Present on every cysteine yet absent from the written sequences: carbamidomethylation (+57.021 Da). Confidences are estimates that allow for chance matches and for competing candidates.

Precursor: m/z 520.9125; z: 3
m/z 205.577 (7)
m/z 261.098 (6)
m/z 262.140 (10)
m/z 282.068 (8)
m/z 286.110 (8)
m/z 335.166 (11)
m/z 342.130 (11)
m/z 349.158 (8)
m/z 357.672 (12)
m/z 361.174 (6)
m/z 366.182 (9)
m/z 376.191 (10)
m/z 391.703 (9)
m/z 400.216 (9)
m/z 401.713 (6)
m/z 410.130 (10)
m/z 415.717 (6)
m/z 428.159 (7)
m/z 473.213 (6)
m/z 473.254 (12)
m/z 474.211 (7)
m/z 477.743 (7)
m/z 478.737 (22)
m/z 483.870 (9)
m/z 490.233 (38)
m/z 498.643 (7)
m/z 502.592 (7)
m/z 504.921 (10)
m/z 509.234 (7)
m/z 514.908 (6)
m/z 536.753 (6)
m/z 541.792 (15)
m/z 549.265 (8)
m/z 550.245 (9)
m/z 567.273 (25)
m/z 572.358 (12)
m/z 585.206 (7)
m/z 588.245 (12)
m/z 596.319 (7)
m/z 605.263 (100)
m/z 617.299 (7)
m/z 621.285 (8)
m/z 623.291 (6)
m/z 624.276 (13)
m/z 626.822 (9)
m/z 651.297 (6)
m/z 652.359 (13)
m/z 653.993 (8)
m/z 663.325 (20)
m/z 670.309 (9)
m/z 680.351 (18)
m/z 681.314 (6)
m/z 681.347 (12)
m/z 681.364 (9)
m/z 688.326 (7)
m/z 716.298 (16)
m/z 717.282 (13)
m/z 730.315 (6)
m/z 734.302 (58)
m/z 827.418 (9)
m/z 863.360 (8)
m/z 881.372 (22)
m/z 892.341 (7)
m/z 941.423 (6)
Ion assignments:
mz,ion
376.191,y3
490.233,y4
605.263,y5
734.302,y6
881.372,y7
567.273,b4
680.351,b5
827.418,b6
478.737,b7(2+)
473.213,y4-NH3
588.245,y5-NH3
716.298,y6-H2O
717.282,y6-NH3
863.360,y7-H2O
549.265,b4-H2O
550.245,b4-NH3
663.325,b5-NH3
652.359,a5
514.908,p-H2O(3+)
Interpretation: WKHDLFEDNSNR (secure, 99%)
Intensity explained: 52%

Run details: The sample material stems from Adineta vaga. Recorded for this sample: material: whole animal soluble protein extract. Proteins were digested with trypsin. Acquired on timsTOF Pro.